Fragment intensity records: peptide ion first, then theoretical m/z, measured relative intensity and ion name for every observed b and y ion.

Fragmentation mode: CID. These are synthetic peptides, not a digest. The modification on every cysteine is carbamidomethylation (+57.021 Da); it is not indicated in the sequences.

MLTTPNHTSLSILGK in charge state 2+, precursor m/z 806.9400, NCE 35
245.132 : 4 <b2>, 317.218 : 11 <y3>, 346.180 : 4 <b3>, 359.229 : 1 <y7++>, 430.302 : 6 <y4>,
447.227 : 2 <b4>, 478.282 : 3 <y9++>, 517.334 : 12 <y5>, 535.304 : 3 <y10++>, 544.280 : 3 <b5>,
583.830 : 38 <y11++>, 592.292 : 1 <b11++>, 630.419 : 7 <y6>, 634.354 : 24 <y12++>, 648.834 : 3 <b12++>,
658.323 : 6 <b6>, 684.878 : 29 <y13++>, 705.376 : 2 <b13++>, 717.451 : 11 <y7>, 733.887 : 3 <b14++>,
741.420 : 12 <y14++>, 795.382 : 5 <b7>, 818.498 : 14 <y8>, 896.429 : 5 <b8>, 955.557 : 12 <y9>,
983.461 : 5 <b9>, 1069.600 : 6 <y10>, 1096.546 : 8 <b10>, 1166.653 : 100 <y11>, 1183.578 : 7 <b11>,
1267.700 : 10 <y12>, 1296.662 : 14 <b12>, 1368.748 : 13 <y13>, 1409.746 : 23 <b13>, 1466.767 : 7 <b14>

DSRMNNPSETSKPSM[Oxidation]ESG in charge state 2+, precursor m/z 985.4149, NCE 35
604.251 : 5 <b5>, 623.234 : 46 <y6>, 718.294 : 22 <b6>, 722.828 : 2 <b13++>, 751.329 : 7 <y7>,
815.346 : 2 <b7>, 838.361 : 10 <y8>, 839.862 : 2 <b15++>, 884.385 : 2 <y16++>, 902.378 : 5 <b8>,
904.383 : 12 <b16++>, 927.901 : 100 <y17++>, 939.409 : 17 <y9>, 947.899 : 5 <b17++>, 1031.421 : 27 <b9>,
1132.469 : 10 <b10>, 1219.501 : 10 <b11>, 1252.536 : 12 <y12>, 1347.596 : 95 <b12>

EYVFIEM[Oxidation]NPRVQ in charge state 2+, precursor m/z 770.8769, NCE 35
246.145 : 5 <y2>, 293.113 : 10 <b2>, 392.182 : 12 <b3>, 402.246 : 11 <y3>, 445.213 : 2 <y7++>,
499.299 : 86 <y4>, 501.755 : 3 <y8++>, 539.250 : 18 <b4>, 575.290 : 27 <y9++>, 613.342 : 43 <y5>,
624.824 : 35 <y10++>, 648.308 : 9 <b10++>, 652.334 : 31 <b5>, 697.842 : 37 <b11++>, 706.356 : 13 <y11++>,
760.377 : 29 <y6>, 781.377 : 5 <b6>, 889.420 : 100 <y7>, 928.412 : 24 <b7>, 1002.504 : 41 <y8>,
1042.455 : 30 <b8>, 1139.508 : 7 <b9>, 1149.572 : 45 <y9>, 1248.641 : 5 <y10>, 1295.609 : 9 <b10>,
1394.677 : 15 <b11>